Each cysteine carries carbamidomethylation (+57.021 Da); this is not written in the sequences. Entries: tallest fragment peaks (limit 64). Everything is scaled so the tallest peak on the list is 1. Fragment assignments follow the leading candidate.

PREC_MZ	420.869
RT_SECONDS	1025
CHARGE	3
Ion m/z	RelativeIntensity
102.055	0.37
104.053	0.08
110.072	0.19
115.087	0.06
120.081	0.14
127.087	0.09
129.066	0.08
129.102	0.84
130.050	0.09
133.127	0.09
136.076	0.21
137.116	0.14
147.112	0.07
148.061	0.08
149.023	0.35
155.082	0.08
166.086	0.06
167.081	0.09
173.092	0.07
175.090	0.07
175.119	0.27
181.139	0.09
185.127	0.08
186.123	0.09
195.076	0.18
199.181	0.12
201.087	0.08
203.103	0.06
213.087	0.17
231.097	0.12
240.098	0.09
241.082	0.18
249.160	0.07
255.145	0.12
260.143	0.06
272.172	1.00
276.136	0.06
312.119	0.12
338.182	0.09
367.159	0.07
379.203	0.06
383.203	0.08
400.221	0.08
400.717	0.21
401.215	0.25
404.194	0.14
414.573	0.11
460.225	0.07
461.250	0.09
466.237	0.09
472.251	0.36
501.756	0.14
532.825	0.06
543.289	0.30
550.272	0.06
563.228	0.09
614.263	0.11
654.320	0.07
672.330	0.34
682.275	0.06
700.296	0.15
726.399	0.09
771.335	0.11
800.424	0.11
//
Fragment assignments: y(1)+ = 175.119 | y(2)+ = 272.172 | y(3)+ = 401.215 | y(4)+ = 472.251 | y(5)+ = 543.289 | y(6)+ = 672.330 | y(7)+ = 800.424 | y(7)++ = 400.717 | y(8)++ = 466.237 | y(9)++ = 501.756 | y(2)-NH3+ = 255.145 | y(3)-H2O+ = 383.203 | y(6)-H2O+ = 654.320 | b(2)-H2O+ = 241.082 | b(3)-H2O+ = 312.119 | b(6)-H2O+ = 700.296 | b(7)-H2O+ = 771.335 | a(1)+ = 102.055 | a(2)+ = 231.097 | int EA-CO = 173.092 | int EA = 201.087 | int MK = 260.143 | int KEAA = 400.221 | int EAMK = 460.225 | Imm-M = 104.053
Best match: EEAMKEAAEPR
Estimated probability: 0.99
Molecular formula: C51H85N15O20S
Intensity explained: 50%
Taxon: Homo sapiens
Observed mass: 1259.585 Da
Residues the ladder does not order: none

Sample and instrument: Sampled organism(s): Homo sapiens. Recorded for this sample: extract: whole proteome; method: triplex SILAC (light/medium/heavy), basic reversed-phase fractionation, Q Exactive; silac mix: light DMSO, medium lenalidomide 1 uM, heavy lenalidomide 10 uM; fraction: 01. For digestion, trypsin was used. Dissociation method: HCD.